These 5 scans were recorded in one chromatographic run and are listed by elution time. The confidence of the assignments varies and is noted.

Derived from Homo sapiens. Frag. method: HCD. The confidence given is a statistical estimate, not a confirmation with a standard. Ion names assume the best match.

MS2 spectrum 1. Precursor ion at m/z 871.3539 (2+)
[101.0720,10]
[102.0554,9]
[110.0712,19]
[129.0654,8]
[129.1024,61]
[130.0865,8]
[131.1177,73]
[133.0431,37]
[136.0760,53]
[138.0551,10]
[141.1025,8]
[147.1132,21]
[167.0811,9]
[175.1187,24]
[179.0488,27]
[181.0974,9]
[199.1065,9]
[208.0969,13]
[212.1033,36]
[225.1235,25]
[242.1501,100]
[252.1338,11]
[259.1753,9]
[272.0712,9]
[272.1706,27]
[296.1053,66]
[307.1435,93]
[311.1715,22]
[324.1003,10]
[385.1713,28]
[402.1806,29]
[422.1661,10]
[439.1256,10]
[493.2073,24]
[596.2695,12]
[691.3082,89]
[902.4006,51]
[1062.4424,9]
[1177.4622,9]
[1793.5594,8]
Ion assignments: imm(Q) (101.07); y1-H2O (129.10); y1-NH3 (130.09); imm(C(cam)) (133.04); imm(Y) (136.08); y1 (147.11); internal PT-H2O (181.10); internal PT (199.11); internal PN (212.10); b2-NH3 (225.12); b2 (242.15); internal C(cam)Y-CO (296.11); y2 (307.14); internal C(cam)Y (324.10); internal PTAD (385.17); b3 (402.18); y3 (422.17); internal C(cam)YN(deam) (439.13); y4 (493.21); internal PNPTAD (596.27); y6 (691.31); y8 (902.40); y9 (1062.44); y10 (1177.46)
Interpretation: LQC(cam)YN(deam)C(cam)PNPTADC(cam)K - confident
Bonds covered: 10 of 13; Source protein: CD59 glycoprotein (CD59, P13987)

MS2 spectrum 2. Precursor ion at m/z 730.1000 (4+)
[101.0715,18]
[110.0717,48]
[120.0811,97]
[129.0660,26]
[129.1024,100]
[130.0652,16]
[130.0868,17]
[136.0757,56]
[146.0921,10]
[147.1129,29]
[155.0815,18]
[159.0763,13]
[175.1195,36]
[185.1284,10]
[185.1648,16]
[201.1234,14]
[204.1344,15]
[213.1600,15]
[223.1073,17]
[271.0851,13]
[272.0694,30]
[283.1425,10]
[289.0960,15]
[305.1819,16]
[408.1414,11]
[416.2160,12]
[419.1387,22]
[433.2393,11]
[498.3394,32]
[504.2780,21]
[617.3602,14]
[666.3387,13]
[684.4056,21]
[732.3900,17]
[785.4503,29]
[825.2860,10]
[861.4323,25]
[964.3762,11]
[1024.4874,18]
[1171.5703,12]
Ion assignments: imm(Q) (101.07); imm(F) (120.08); y1-H2O (129.10); y1-NH3 (130.09); imm(Y) (136.08); y1 (147.11); y3 (305.18); internal YED (408.14); y4-NH3 (416.22); y4 (433.24); y5 (504.28); y6 (617.36); y7 (732.39); y8 (861.43); y9 (1024.49); y10 (1171.57)
Interpretation: (ac)-ASEITFELPDNAKQC(cam)FYEDIAQGTK - fairly confident
Bonds covered: 9 of 24; Source protein: Transmembrane emp24 domain-containing protein 7 (TMED7, Q9Y3B3)

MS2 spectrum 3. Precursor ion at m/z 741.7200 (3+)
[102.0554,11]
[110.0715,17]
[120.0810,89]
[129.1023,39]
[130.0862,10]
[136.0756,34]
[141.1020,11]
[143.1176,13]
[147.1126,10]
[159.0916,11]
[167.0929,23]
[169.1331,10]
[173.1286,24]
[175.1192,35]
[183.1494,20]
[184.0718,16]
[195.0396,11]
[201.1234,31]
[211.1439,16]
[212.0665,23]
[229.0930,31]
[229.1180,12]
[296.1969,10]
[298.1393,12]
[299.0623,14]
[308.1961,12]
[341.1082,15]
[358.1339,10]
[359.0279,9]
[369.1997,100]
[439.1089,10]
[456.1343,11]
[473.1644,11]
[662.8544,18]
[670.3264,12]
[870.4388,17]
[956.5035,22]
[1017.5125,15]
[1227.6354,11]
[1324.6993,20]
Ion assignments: imm(E) (102.06); imm(H) (110.07); imm(F) (120.08); internal IS-CO (173.13); internal IP-CO (183.15); internal IS (201.12); internal IP (211.14); b2-NH3 (212.07); b2 (229.09); internal DI (229.12); internal IPP (308.20); b3-NH3 (341.11); b3 (358.13); y3 (369.20); b4-NH3 (456.13); b4 (473.16); y12 2+ (662.85); y6 (670.33); y8 (870.44); y9 (1017.51); y11 (1227.64); y12 (1324.70)
Interpretation: NNEDISIIPPLFTVSVDHRG - fairly confident
Bonds covered: 9 of 19; Source protein: Translocon-associated protein subunit delta (SSR4, P51571)

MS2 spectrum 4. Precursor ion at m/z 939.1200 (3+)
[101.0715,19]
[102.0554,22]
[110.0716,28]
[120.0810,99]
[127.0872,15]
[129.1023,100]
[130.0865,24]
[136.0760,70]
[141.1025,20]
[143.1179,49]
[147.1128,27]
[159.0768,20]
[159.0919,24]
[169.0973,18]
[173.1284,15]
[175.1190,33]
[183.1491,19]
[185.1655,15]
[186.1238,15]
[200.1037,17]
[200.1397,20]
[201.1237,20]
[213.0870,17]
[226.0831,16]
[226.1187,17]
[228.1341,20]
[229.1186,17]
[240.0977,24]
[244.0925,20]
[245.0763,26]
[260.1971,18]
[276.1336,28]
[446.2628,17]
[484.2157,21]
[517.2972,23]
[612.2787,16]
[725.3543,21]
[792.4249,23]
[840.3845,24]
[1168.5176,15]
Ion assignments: imm(Q) (101.07); imm(E) (102.06); imm(F) (120.08); y1-H2O (129.10); y1-NH3 (130.09); y1 (147.11); internal DAG (244.09); y2 (260.20); y4 (446.26); b4 (484.22); y5 (517.30); b6 (612.28); b7 (725.35); y7 (792.42); b8 (840.38); b11 (1168.52)
Interpretation: RDPDAGIDEAQVEQ(deam)DAQALFQAGELK - doubtful; else RDPDAGIDEAQVEQDAQ(deam)ALFQAGELK - doubtful; else RDPDAGIDEAQVEQDAQALFQAGELK picked at isotope +1 - doubtful
Source protein: Annexin A5 (ANXA5, P08758)

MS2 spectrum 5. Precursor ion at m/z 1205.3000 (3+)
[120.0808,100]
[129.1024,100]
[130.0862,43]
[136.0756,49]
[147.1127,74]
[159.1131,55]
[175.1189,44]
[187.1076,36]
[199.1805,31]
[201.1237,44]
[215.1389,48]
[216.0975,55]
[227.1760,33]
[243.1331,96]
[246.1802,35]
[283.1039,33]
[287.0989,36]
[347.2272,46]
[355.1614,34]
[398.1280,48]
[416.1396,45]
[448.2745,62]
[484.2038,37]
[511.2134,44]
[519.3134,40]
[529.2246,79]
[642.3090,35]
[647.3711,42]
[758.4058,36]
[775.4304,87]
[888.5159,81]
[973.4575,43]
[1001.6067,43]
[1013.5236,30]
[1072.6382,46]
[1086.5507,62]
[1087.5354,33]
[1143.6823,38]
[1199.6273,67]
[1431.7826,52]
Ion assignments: y1-H2O (129.10); y1-NH3 (130.09); y1 (147.11); a2 (159.11); b2 (187.11); internal LI-CO (199.18); internal TV (201.12); internal EL-CO (215.14); internal SQ (216.10); internal LI (227.18); internal EL (243.13); y2 (246.18); y3 (347.23); y4 (448.27); y5 (519.31); y6 (647.37); y7-NH3 (758.41); y7 (775.43); y8 (888.52); b9 (973.46); y9 (1001.61); y10 (1072.64); b10 (1086.55); y11 (1143.68); b11 (1199.63); y14 (1431.78)
Interpretation: SVSQAQKDELILEGN(deam)DIELVSNSAALIQQATTVK - leaning; else SVSQAQKDELILEGNDIELVSNSAALIQQATTVK picked at isotope +1 - doubtful
Either deamidation, or the instrument picked a heavier isotope.
Source protein: Large ribosomal subunit protein uL6 (RPL9, P32969)